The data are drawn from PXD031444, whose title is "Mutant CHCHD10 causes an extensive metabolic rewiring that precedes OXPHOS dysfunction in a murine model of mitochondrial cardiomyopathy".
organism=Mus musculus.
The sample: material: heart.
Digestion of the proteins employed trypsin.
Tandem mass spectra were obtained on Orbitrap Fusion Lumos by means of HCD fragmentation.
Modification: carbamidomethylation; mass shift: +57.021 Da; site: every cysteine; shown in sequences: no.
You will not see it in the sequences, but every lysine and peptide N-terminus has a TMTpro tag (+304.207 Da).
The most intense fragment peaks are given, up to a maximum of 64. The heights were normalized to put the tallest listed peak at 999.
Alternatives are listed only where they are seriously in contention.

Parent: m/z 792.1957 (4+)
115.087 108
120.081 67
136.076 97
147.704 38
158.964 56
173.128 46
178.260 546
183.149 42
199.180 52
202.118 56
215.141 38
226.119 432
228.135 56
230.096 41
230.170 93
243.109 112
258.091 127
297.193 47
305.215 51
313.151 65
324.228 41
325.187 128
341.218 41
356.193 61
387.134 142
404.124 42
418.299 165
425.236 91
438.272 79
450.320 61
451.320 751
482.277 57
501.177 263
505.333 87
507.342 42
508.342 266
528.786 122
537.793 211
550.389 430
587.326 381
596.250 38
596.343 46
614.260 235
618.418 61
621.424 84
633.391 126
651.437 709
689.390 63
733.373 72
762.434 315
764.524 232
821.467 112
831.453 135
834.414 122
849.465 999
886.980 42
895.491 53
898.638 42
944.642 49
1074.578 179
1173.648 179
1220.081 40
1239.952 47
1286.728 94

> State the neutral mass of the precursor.
It comes to 3164.754 Da, via (m/z − 1.00728) × 4.

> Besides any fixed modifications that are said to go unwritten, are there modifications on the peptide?
Negative.

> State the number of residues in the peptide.
Length: 22 residues.

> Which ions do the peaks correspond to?
imm F (120.081), internal LT (215.141), internal PQ (226.119), internal QV (228.135), internal PC-CO (230.096), internal NQ (243.109), internal PC (258.091), intact tag (305.215), internal SPQ (313.151), internal PQV (325.187), internal QVL (341.218), internal LNQ (356.193), internal PCE (387.134), internal CEN (404.124), b(1) (418.299), internal PQVL (438.272), y(1) (451.320), internal PCEN (501.177), b(2) (505.333), y(2) (550.389), internal PCENL (614.260), b(3) (633.391), y(3) (651.437), y(9)²⁺ (689.390), b(4) (762.434), y(4) (764.524), a(5) (821.467), b(5)-H2O (831.453), b(5) (849.465), b(7) (1074.578), b(8) (1173.648), b(9) (1286.728)

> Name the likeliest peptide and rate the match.
LSQESPQVLLNQFPCENLLTVK
Reliability: confident

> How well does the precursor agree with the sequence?
+4.3 ppm, based on a calculated m/z of 792.1923.